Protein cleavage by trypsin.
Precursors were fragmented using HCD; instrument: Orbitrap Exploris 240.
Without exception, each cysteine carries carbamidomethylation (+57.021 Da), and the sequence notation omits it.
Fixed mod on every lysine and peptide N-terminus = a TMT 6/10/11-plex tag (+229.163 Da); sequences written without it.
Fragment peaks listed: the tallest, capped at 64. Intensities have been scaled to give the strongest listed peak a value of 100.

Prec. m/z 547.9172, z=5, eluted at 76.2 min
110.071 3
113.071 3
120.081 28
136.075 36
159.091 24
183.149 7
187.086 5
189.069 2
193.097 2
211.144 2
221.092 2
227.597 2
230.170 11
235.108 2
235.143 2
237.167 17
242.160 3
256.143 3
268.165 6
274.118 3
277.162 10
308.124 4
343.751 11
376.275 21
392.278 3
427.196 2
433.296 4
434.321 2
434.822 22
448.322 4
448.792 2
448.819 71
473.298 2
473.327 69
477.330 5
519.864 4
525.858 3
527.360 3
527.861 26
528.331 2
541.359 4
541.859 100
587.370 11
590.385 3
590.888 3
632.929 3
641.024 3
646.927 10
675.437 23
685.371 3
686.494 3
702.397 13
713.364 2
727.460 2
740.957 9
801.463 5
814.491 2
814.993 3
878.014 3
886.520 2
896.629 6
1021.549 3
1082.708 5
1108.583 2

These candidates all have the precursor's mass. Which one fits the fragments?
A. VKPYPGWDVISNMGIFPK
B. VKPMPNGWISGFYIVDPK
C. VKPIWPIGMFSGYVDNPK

(C)
Matched b and y ions stand at 6 for A, 6 for B and 21 for C.

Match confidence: 99%
Fragment ions:
| m/z | ion |
|---|---|
| 120.081 | imm(F) |
| 136.075 | imm(Y) |
| 159.091 | imm(W) |
| 183.149 | internal-PI-CO |
| 189.069 | internal-GM |
| 193.097 | internal-GY-CO |
| 211.144 | internal-PI |
| 221.092 | internal-GY |
| 230.170 | tag ion |
| 235.108 | internal-FS |
| 237.167 | y2++ |
| 268.165 | internal-PIG |
| 308.124 | internal-SGY |
| 343.751 | b2++ |
| 376.275 | y1 |
| 392.278 | b3++ |
| 448.819 | b4++ |
| 473.327 | y2 |
| 541.859 | b5++ |
| 587.370 | y3 |
| 590.385 | b6++ |
| 590.888 | b6++ iso1 |
| 646.927 | b7++ |
| 675.437 | b8++ |
| 685.371 | y4-NH3 |
| 686.494 | b2 |
| 702.397 | y4 |
| 740.957 | b9++ |
| 801.463 | y5 |
| 814.491 | b10++ |
| 814.993 | b10++ iso1 |
| 886.520 | b12++ |
| 896.629 | b4 |
| 1021.549 | y7 |
| 1082.708 | b5 |
| 1108.583 | y8 |